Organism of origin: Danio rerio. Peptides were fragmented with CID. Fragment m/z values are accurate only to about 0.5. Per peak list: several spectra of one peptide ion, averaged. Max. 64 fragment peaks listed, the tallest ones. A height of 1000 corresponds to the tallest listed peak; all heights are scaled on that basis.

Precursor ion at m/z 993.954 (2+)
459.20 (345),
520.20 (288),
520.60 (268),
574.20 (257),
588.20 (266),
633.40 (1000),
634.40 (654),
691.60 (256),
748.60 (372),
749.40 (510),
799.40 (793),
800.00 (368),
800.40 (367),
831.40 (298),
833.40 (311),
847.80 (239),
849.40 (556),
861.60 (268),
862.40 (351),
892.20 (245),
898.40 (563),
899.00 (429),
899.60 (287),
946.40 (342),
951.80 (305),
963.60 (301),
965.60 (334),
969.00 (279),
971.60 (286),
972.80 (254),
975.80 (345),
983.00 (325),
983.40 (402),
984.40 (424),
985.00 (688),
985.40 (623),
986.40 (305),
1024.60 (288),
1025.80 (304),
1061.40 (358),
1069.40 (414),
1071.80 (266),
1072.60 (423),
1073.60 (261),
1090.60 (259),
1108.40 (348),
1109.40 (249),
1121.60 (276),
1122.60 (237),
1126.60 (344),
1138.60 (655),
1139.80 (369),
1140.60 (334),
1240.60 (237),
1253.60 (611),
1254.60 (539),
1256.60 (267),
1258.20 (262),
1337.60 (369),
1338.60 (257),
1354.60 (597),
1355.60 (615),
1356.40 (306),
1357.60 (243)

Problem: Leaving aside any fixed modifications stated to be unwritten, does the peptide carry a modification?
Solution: Yes, it has cyclisation to pyroglutamate on Q1.

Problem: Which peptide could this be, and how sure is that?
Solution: Q(-17.03)YDSEKDNYIDLMELK
Match confidence: almost certain

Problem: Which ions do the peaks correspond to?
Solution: b4-18 459.20 | y4 520.20 | b5-18 588.20 | y5 633.40 | y11^2 691.60 | y13^2 799.40 | b7-18 831.40 | b7 849.40 | y7 861.60 | prec-18^2 985.00 | y8 1024.60 | y9-17 1121.60 | y9-17 isotope 1122.60 | b9 1126.60 | y9 1138.60 | y10 1253.60 | y10 isotope 1254.60 | b11 1354.60 | b11 isotope 1355.60

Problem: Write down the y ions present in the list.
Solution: y4, y5, y7, y8, y9, y10, y11 and y13.